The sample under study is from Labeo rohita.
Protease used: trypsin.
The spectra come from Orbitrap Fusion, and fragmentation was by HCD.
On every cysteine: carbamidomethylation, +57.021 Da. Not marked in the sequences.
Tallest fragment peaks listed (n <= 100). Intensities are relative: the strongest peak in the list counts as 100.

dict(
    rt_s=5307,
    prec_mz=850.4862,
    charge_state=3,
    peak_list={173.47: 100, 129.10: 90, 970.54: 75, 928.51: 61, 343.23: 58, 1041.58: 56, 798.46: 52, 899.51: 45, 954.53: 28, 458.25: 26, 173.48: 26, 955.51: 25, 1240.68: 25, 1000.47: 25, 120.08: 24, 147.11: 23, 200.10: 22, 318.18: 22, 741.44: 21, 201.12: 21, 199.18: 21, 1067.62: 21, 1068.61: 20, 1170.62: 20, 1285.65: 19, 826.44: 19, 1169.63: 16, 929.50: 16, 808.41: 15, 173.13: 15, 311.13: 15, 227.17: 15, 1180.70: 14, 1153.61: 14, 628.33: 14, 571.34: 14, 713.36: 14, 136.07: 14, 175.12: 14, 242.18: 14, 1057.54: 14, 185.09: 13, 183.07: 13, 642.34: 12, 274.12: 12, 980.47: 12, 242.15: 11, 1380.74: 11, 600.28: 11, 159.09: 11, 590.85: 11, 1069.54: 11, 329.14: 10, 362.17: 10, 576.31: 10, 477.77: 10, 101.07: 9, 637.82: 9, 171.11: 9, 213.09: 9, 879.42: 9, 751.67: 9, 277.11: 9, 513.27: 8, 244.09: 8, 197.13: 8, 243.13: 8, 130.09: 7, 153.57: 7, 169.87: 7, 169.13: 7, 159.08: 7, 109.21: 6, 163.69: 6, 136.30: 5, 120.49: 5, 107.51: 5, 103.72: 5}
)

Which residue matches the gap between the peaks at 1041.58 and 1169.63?
A difference of 128.05 is observed; it matches glutamine (Q), residue mass 128.06.

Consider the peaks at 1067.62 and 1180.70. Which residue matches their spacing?
Observed 113.08, residue mass 113.08, matched to leucine or isoleucine (L/I).

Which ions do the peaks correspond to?
y1 (147.11); y3 (343.23); y4 (458.25); y5 (571.34); y7 (741.44); y8 (798.46); y9 (899.51); y10 (970.54); y11 (1041.58); y12 (1169.63); y13 (1240.68); b2 (227.17); b9 (954.53); b9(2+) (477.77); b10 (1067.62); b11 (1180.70); b11(2+) (590.85); y1-18 (129.10); y1-17 (130.09); y12-18(2+) (576.31); y23-17(2+) (1153.61); b3-18(2+) (169.13); a2 (199.18); internal EAQ-18 (311.13); internal EAQ (329.14); internal PGTCLA (600.28); immonium Q (101.07)

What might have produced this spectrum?
1. LLKPGTCLALLEAQAATGGIIDPVK (0.99)

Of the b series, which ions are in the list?
b2, b9, b10 and b11.